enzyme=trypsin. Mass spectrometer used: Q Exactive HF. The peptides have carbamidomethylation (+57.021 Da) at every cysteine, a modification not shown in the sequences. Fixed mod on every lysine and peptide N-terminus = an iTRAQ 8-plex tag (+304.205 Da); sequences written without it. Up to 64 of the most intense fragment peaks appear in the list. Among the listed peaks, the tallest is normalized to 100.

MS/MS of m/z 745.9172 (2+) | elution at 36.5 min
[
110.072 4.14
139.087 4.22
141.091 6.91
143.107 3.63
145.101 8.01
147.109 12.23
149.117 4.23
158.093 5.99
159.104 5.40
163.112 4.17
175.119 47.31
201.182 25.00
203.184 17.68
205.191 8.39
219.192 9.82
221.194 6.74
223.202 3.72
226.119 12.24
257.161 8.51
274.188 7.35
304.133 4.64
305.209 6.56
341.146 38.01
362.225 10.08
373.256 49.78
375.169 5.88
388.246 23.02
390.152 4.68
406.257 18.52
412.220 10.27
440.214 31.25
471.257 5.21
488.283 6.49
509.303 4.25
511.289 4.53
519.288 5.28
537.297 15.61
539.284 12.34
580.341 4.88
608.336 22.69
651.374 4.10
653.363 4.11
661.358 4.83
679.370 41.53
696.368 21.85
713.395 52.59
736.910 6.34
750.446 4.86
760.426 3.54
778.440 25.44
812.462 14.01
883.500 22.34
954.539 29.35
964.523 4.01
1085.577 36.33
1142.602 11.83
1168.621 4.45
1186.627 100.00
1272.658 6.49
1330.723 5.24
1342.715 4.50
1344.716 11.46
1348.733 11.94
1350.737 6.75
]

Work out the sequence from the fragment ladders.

At charge 2+, a precursor m/z of 745.9172 gives a neutral mass of 1489.820 Da.

The y ions, taken from the C-terminus, build up from water plus a proton (19.018):
y1 175.119: +156.101 = R
y2 274.188: +99.069 = V
y3 373.256: +99.068 = V
y4 488.283: +115.027 = D
y6 713.395: +225.112 = tentatively P + Q, order unknown
y7 812.462: +99.067 = V
y8 883.500: +71.038 = A
y9 954.539: +71.039 = A
y10 1085.577: +131.038 = M
Interval from the last y ion to the full peptide (MH+): 405.25 = T with the terminal +304.21

b series, N-terminal residue first, counted from a proton (1.007):
b1 406.257: +405.250 = T with the terminal +304.21
b2 537.297: +131.040 = M
b3 608.336: +71.039 = A
b4 679.370: +71.034 = A
b5 778.440: +99.070 = V

These singly charged ions give only part of the sequence: TMAAV[225.112 Da]DVVR.

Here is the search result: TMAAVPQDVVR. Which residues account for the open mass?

225.112 Da is PQ, whose residues add up to 225.111.
The peptide's calculated mass is 1489.823 Da.

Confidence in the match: almost certain
Fragment assignments: y1-NH3 = 158.093, y1 = 175.119, int PQ = 226.119, y2-NH3 = 257.161, y2 = 274.188, int PQD = 341.146, y3 = 373.256, b1 = 406.257, int VPQD = 440.214, y4-NH3 = 471.257, y4 = 488.283, a2 = 509.303, b2-H2O = 519.288, b2 = 537.297, int PQDVV = 539.284, a3 = 580.341, b3 = 608.336, b4-H2O = 661.358, b4 = 679.370, y6-NH3 = 696.368, y6 = 713.395, parent-H2O(2+) = 736.910, a5 = 750.446, b5-H2O = 760.426, b5 = 778.440, y7 = 812.462, y8 = 883.500, y9 = 954.539, y10 = 1085.577